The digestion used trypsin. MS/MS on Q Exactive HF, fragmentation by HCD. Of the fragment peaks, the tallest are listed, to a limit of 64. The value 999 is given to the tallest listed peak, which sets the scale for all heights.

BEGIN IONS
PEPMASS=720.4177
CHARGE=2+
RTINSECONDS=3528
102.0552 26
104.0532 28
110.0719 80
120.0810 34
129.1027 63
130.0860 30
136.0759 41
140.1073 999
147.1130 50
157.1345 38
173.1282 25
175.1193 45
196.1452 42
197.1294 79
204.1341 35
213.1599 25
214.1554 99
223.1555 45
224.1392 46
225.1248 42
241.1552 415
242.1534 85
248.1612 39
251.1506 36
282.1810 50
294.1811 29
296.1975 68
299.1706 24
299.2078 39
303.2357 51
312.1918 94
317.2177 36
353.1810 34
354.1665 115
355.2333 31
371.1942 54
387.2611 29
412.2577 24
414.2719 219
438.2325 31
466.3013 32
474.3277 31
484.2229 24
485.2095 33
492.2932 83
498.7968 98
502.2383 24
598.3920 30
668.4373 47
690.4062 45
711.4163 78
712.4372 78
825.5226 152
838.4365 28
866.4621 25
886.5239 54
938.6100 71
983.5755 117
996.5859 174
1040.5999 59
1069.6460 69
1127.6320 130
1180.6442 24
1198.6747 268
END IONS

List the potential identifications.
1. QLEMILNK[Propionyl]PGLK: 90%

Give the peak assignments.
m/z 147.1130: y1+
m/z 317.2177: y3+
m/z 414.2719: y4+
m/z 598.3920: y5+
m/z 712.4372: y6+
m/z 825.5226: y7+
m/z 938.6100: y8+
m/z 1069.6460: y9+
m/z 242.1534: b2+
m/z 371.1942: b3+
m/z 502.2383: b4+
m/z 1180.6442: b10+
m/z 129.1027: y1-H2O+
m/z 130.0860: y1-NH3+
m/z 299.2078: y3-H2O+
m/z 224.1392: b2-H2O+
m/z 225.1248: b2-NH3+
m/z 353.1810: b3-H2O+
m/z 354.1665: b3-NH3+
m/z 484.2229: b4-H2O+
m/z 485.2095: b4-NH3+
m/z 214.1554: a2+
m/z 711.4163: prec-H2O++
m/z 412.2577: internal LNK[Propionyl]
m/z 102.0552: immonium E
m/z 104.0532: immonium M

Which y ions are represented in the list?
y1, y3, y4, y5, y6, y7, y8 and y9.

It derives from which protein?
Aldo-keto reductase family 1 member C1 (AKR1C1, Q04828), residues 172 to 183; number of other genes with the same peptide: 2.